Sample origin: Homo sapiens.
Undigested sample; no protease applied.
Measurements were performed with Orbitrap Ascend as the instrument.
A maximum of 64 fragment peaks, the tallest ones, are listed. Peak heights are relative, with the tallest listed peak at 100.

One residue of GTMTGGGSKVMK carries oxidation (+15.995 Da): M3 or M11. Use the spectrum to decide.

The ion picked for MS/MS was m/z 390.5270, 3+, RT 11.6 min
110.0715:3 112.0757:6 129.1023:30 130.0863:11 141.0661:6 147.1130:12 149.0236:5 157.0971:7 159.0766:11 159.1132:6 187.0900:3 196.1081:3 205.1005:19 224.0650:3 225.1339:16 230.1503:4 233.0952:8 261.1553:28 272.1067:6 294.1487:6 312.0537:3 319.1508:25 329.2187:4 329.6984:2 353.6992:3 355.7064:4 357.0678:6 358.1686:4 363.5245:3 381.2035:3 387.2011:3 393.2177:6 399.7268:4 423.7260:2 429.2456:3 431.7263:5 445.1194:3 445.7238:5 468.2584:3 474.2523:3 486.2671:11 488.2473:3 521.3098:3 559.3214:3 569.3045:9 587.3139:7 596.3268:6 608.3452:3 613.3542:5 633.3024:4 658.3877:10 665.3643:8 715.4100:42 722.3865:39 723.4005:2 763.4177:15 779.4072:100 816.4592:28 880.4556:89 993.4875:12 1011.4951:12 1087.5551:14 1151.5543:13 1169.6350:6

The peptide is GTMTGGGSKVM[Oxidation]K; the site is M11. Placement on M11 fits y7 at 722.3865, y8 at 779.4072 and y9 at 880.4556; placement on M3 does not.

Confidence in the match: high
Fragment assignments: 129.1023 [y1-H2O], 130.0863 [y1-NH3], 141.0661 [b2-H2O], 147.1130 [y1], 159.0766 [b2], 205.1005 [TM-CO internal], 230.1503 [y2-CH4SO], 233.0952 [TM internal], 272.1067 [b3-H2O], 294.1487 [y2], 329.2187 [y3-CH4SO], 381.2035 [y8-H2O++], 393.2177 [y3], 431.7263 [y9-H2O++], 521.3098 [y4], 608.3452 [y5], 658.3877 [y7-CH4SO], 665.3643 [y6], 715.4100 [y8-CH4SO], 722.3865 [y7], 779.4072 [y8], 816.4592 [y9-CH4SO], 880.4556 [y9], 993.4875 [y10-H2O], 1011.4951 [y10]